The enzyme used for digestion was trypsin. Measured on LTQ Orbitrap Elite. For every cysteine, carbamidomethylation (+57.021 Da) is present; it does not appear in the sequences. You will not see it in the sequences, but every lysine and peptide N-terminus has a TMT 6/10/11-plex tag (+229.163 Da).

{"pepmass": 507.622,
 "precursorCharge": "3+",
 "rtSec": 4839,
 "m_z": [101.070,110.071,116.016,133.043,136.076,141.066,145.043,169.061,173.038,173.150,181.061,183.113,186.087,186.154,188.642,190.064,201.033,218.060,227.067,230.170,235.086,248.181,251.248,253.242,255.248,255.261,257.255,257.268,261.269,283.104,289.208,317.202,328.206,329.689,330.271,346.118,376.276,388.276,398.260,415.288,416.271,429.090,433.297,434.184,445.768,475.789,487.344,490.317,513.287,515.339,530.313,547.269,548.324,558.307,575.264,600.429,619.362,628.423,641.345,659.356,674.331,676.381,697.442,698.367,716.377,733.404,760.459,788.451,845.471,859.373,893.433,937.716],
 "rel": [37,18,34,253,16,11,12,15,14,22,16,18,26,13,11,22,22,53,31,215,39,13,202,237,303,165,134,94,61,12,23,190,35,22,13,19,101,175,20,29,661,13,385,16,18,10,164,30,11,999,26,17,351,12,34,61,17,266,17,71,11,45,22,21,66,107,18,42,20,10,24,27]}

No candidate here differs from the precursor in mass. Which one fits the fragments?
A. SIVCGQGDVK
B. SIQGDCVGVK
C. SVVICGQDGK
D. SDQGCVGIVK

C (SVVICGQDGK).

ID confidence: 0.99
Peak identities:
- 376.276: y1
- 188.642: y1^2
- 433.297: y2
- 548.324: y3
- 676.381: y4
- 733.404: y5
- 893.433: y6
- 317.202: b1
- 416.271: b2
- 515.339: b3
- 628.423: b4
- 788.451: b5
- 845.471: b6
- 415.288: y2-H2O
- 530.313: y3-H2O
- 659.356: y4-NH3
- 329.689: y4-H2O^2
- 716.377: y5-NH3
- 398.260: b2-H2O
- 289.208: a1
- 388.276: a2
- 487.344: a3
- 600.429: a4
- 760.459: a5
- 186.087: GQ internal
- 190.064: CG-CO internal
- 218.060: CG internal
- 346.118: CGQ internal
- 101.070: imm(Q)
- 133.043: imm(C(cam))
- 230.170: whole tag